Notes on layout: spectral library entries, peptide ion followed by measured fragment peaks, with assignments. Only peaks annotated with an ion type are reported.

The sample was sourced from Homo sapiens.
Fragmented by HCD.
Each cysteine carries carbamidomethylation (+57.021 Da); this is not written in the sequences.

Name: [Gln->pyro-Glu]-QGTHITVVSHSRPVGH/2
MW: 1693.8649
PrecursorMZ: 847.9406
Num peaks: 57
101.071 1 imm Q
110.071 21 imm H
156.077 7 y1
195.087 2 y2-H2O
211.119 2 int TH-CO
213.098 7 y2
223.155 4 int HI-CO
239.113 1 int TH
251.150 3 int HI
352.198 2 int THI
379.172 51 a4
389.157 6 b4-H2O
407.167 100 b4
409.219 11 y4
468.230 2 int SHSR
488.258 2 y9++
492.256 45 a5
520.251 29 b5
565.319 3 y5
588.316 1 y11++
593.302 2 a6
603.288 28 b6-H2O
621.298 18 b6
635.322 2 y6-NH3
643.832 2 b12++
644.859 3 y12++
652.352 14 y6
692.370 4 a7
702.357 16 b7-H2O
713.386 3 y13++
720.367 13 b7
741.893 2 b14++
763.913 1 y14++
764.419 1 y14++ 13C
770.406 4 b15++
789.410 12 y7
791.445 2 a8
819.436 9 b8
838.934 7 parent-H2O++
858.440 2 y8-H2O
859.418 2 y8-NH3
876.443 38 y8
888.457 3 b9-H2O
889.448 1 b9-NH3
906.459 2 b9
957.496 2 y9-H2O
975.511 41 y9
1056.569 1 y10-H2O
1074.578 24 y10
1157.615 5 y11-H2O
1158.604 6 y11-NH3
1175.625 73 y11
1269.630 1 b12-NH3
1270.709 1 y12-H2O
1271.694 2 y12-NH3
1286.660 3 b12
1288.713 16 y12
Probability correct: 0.99

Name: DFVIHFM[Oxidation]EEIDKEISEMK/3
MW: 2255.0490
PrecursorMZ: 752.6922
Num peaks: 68
110.072 25 imm H
120.081 25 imm F
129.103 39 y1-H2O
130.087 15 y1-NH3
147.113 26 y1
217.082 4 int SE
223.155 4 int IH-CO
235.108 95 a2
244.129 7 int DK
251.151 15 int IH
257.141 8 int HF-CO
260.143 5 y2-H2O
263.103 100 b2
278.154 48 y2
285.135 13 int HF
350.219 7 int VIH
362.172 55 b3
389.184 4 y3-H2O
407.197 4 y3
432.729 8 y7++
475.255 4 b4
490.243 7 y8++
494.229 24 y4
546.785 7 y9++
584.325 5 a5
607.314 18 y5
611.305 8 y10++
612.314 17 b5
632.305 6 y15+++
665.326 8 y16+++
714.350 4 y17+++
714.682 7 y17+++ 13C
717.343 5 y12-CH4SO++
718.343 6 y6-H2O
736.357 23 y6
747.023 4 parent-NH3+++
749.349 4 y12++
759.381 10 b6
790.879 13 y13-CH4SO++
822.882 20 y13++
825.377 4 b13++
859.410 24 y14-CH4SO++
864.454 16 y7
882.907 4 y14-NH3++
891.409 36 y14++
891.912 45 y14++ 13C
906.419 6 b7
907.426 6 b7 13C
915.956 11 y15-CH4SO++
916.452 15 y15-CH4SO++ 13C
947.953 19 y15++
965.486 5 y16-CH4SO++
965.987 7 y16-CH4SO++ 13C
979.477 26 y8
997.482 8 y16++
997.990 14 y16++ 13C
1035.457 7 b8
1092.567 9 y9
1100.505 7 b9-CH4SO
1164.504 17 b9
1221.603 6 y10
1277.586 7 b10
1328.627 4 b11-CH4SO
1329.632 5 b11-CH4SO 13C
1350.647 6 y11
1392.623 9 b11
1433.692 6 y12-CH4SO
1644.761 4 y13
Probability correct: 0.99

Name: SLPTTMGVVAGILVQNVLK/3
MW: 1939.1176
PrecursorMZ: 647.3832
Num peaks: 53
129.103 6 y1-H2O
130.087 8 y1-NH3
143.119 9 int VA-CO
147.113 16 y1
171.113 9 int VA
173.129 100 a2
181.098 4 int PT-H2O
185.166 9 int LV-CO
199.109 6 int PT
199.181 3 int IL-CO
201.124 29 b2
213.160 6 int LV
214.119 4 int NV
227.177 3 int IL
228.135 12 int VQ
242.151 6 int AGI
243.110 6 int QN
260.198 14 y2
282.146 16 int PTT-H2O
284.198 5 int GIL
290.118 3 int TMG
300.157 8 int PTT
327.204 5 int NVL
341.219 5 int LVQ
342.179 18 int VQN
350.722 3 y6++
355.236 4 int AGIL
359.267 6 y3
389.186 5 int TMGV
407.265 6 y7++
431.198 5 int PTTM
441.247 10 int VQNV
454.305 3 int ILVQ
455.261 9 int LVQN
473.310 23 y4
584.345 14 y5-NH3
587.288 45 int PTTMGV
601.369 49 y5
670.325 8 b7-H2O
683.409 4 y6-NH3
688.343 5 b7
700.438 100 y6
769.394 11 b8-H2O
787.405 6 b8
813.522 86 y7
870.507 3 y17++
926.608 10 y8
983.629 52 y9
996.521 6 b11-H2O
1014.528 5 b11
1054.667 27 y10
1153.734 15 y11
1309.830 9 y13
Probability correct: 0.99

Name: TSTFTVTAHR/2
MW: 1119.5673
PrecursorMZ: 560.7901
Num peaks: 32
110.072 5 imm H
112.088 2 imm R-NH3
120.081 8 imm F
161.093 19 a2
171.077 17 b2-H2O
175.120 42 y1
189.088 19 b2
221.129 31 int TF-CO
231.115 3 int TF-H2O
249.125 10 int TF
272.125 29 b3-H2O
290.141 2 b3
295.152 3 y2-NH3
312.180 11 y2
332.162 6 int TFT-H2O
342.695 3 y6++
350.175 3 int TFT
383.217 16 y3
416.235 5 y7++
419.195 5 b4-H2O
457.749 19 y8-H2O++
458.237 31 y8-NH3++
466.756 18 y8++
484.266 59 y4
510.272 3 y9++
551.790 5 parent-H2O++
583.332 46 y5
666.377 4 y6-H2O
684.381 100 y6
813.435 4 y7-H2O
831.452 58 y7
932.501 33 y8
Probability correct: 0.90